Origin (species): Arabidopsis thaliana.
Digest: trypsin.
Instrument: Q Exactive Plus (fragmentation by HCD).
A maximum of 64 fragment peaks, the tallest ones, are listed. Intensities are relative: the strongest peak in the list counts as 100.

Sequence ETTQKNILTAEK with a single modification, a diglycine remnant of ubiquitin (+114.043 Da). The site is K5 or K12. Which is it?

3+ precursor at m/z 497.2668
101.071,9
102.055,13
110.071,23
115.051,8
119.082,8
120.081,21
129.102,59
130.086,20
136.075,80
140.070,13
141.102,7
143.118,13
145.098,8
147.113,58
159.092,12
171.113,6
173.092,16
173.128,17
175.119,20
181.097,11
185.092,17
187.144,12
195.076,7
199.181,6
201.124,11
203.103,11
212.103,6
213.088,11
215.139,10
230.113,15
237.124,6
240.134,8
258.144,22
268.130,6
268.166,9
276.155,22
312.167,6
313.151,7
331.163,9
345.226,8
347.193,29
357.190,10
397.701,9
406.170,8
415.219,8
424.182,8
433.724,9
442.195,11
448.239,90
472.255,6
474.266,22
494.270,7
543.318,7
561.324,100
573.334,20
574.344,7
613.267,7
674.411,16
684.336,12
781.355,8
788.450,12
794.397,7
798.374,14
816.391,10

The modification lies on K5, hence ETTQK(+114.04)NILTAEK. The evidence from y1 at 147.113, y4 at 448.239 and y5 at 561.324 fits K5 and not K12.

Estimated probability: 99%
Peak annotations: [(147.113, "y1"), (276.155, "y2"), (347.193, "y3"), (448.239, "y4"), (561.324, "y5"), (674.411, "y6"), (788.450, "y7"), (816.391, "b6"), (129.102, "y1-H2O"), (130.086, "y1-NH3"), (258.144, "y2-H2O"), (543.318, "y5-H2O"), (213.088, "b2-H2O"), (442.195, "b4-H2O"), (684.336, "b5-H2O"), (798.374, "b6-H2O"), (102.055, "a1"), (203.103, "a2"), (145.098, "internal TA-CO"), (173.092, "internal TA"), (187.144, "internal LT-CO"), (212.103, "internal TQ-H2O"), (215.139, "internal LT"), (230.113, "internal TQ"), (313.151, "internal TTQ-H2O"), (331.163, "internal TTQ"), (357.190, "internal K(+114.04)N"), (415.219, "internal LTAE"), (101.071, "immonium Q")]